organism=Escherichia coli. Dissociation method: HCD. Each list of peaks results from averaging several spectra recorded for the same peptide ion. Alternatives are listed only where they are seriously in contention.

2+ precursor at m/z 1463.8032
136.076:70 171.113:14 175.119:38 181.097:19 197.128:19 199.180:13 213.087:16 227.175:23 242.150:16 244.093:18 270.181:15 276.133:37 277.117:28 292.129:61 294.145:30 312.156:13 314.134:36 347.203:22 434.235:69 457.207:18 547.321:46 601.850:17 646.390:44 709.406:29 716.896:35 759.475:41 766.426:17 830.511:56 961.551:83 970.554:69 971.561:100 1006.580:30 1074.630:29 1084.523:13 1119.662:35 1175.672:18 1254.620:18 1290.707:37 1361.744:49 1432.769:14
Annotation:
y9 961.551
y4 434.235
y8 830.511
y13 1361.744
y5 547.321
y6 646.390
y7 759.475
y1 175.119
y12 1290.707
y10 1074.630
b2 227.175
y3 347.203
y11 1175.672
internal-VA 171.113
a2 199.180
What it could be: {"ILLM[Oxidation]HTPTVLTETVADTLMALVLSTAR": "65%", "ILLMHTP[Oxidation]TVLTETVADTLMALVLSTAR": "25%"}
Taxon: Escherichia coli